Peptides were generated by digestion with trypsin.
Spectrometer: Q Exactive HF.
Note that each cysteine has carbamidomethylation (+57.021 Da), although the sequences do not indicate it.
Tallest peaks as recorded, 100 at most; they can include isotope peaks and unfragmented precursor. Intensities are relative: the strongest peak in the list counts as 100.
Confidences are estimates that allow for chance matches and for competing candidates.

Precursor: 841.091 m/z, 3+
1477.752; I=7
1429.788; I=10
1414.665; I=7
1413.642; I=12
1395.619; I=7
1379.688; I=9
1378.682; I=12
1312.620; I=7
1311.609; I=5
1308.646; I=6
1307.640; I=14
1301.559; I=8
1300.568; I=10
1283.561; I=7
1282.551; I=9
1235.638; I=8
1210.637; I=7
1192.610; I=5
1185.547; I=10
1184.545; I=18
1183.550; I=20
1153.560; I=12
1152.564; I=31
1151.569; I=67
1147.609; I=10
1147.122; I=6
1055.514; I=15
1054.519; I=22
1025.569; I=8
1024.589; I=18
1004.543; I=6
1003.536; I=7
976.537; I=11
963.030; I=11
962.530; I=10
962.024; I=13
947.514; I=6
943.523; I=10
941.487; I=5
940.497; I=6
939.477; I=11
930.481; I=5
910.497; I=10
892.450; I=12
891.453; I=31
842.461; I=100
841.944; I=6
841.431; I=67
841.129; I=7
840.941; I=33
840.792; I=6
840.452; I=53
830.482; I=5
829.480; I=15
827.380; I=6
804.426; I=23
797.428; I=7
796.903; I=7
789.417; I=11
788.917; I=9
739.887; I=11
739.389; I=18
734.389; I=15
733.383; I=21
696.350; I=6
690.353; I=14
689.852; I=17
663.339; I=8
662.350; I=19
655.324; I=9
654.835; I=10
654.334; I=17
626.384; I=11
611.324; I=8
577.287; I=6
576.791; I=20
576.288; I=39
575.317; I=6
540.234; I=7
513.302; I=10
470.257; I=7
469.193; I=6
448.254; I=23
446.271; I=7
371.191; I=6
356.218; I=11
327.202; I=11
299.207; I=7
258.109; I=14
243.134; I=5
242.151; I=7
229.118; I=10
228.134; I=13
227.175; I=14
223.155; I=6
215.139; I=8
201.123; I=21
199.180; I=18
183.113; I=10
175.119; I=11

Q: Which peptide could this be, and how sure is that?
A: KGDIVIGNLNWQEYSAASESALR
Match probability: 99%

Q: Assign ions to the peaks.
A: 175.119 y1, 446.271 y4, 513.302 b5, 575.317 y5, 626.384 b6, 662.350 y6, 733.383 y7, 734.389 y7 M+1, 804.426 y8, 891.453 y9, 892.450 y9 M+1, 930.481 b17++, 1024.589 b10, 1054.519 y10, 1055.514 y10 M+1, 1183.550 y11, 1184.545 y11 M+1, 1185.547 y11 M+2, 1210.637 b11, 1311.609 y12, 1312.620 y12 M+1

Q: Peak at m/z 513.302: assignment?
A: The peak at m/z 513.302 belongs to b5, i.e. the first 5 residues (KGDIV), charge 1+.

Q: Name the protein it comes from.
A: Oxidoreductase (BATR1942_01325, A0ABM5LU34), residues 89 to 111.

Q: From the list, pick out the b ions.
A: b5, b6, b10, b11 and b17.

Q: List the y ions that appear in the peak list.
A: y1, y4, y5, y6, y7, y8, y9, y10, y11 and y12.